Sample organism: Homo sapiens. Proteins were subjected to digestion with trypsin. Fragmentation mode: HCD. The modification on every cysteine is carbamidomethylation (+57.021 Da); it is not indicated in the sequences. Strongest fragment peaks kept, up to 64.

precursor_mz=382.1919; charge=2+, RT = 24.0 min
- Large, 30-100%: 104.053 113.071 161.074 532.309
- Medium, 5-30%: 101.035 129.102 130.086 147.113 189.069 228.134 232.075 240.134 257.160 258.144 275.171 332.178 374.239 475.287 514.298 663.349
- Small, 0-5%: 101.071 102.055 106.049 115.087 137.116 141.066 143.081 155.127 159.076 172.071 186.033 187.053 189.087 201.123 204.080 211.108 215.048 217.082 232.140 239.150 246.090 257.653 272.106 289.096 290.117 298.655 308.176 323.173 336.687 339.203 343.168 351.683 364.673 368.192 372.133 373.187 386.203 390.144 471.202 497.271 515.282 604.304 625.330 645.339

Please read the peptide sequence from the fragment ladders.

Taking the precursor at m/z 382.1919 with its charge of 2+, we get a neutral mass of 762.369 Da.

Reading from the C-terminal end, the y series starts at water plus a proton (19.018):
y1 147.113: +128.095 = K
y2 275.171: +128.058 = Q
y3 374.239: +99.068 = V
y4 475.287: +101.048 = T
y5 532.309: +57.022 = G
y6 663.349: +131.040 = M
From the last y ion to the intact peptide (MH+): 100.03 = G with the terminal +43.01

b series, read from the N-terminus, beginning at a proton (1.007):
b1 101.035: +100.028 = G with the terminal +43.01
b2 232.075: +131.040 = M
b3 289.096: +57.021 = G
b4 390.144: +101.048 = T
Difference between MH+ less water and the last b ion: 355.22 = a gap that this step does not resolve

Peptide matched to the spectrum: (carb)-GMGTVQK, computed mass 762.369 Da.

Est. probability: 0.99
Fragment ions: 101.035 b1+, 101.071 imm Q, 104.053 imm M, 129.102 y1-H2O+, 130.086 y1-NH3+, 141.066 int(GT-H2O), 147.113 y1+, 159.076 int(GT), 161.074 int(MG-CO), 189.069 int(MG), 201.123 int(TV), 204.080 a2+, 228.134 int(VQ), 232.075 b2+, 257.160 y2-H2O+, 257.653 y5-H2O++, 258.144 y2-NH3+, 272.106 int(MGT-H2O), 275.171 y2+, 289.096 b3+, 290.117 int(MGT), 323.173 y6-H2O++, 332.178 y6++, 372.133 b4-H2O+, 373.187 precursor-H2O++, 374.239 y3+, 386.203 int(GTVQ), 390.144 b4+, 471.202 b5-H2O+, 475.287 y4+, 514.298 y5-H2O+, 515.282 y5-NH3+, 532.309 y5+, 645.339 y6-H2O+, 663.349 y6+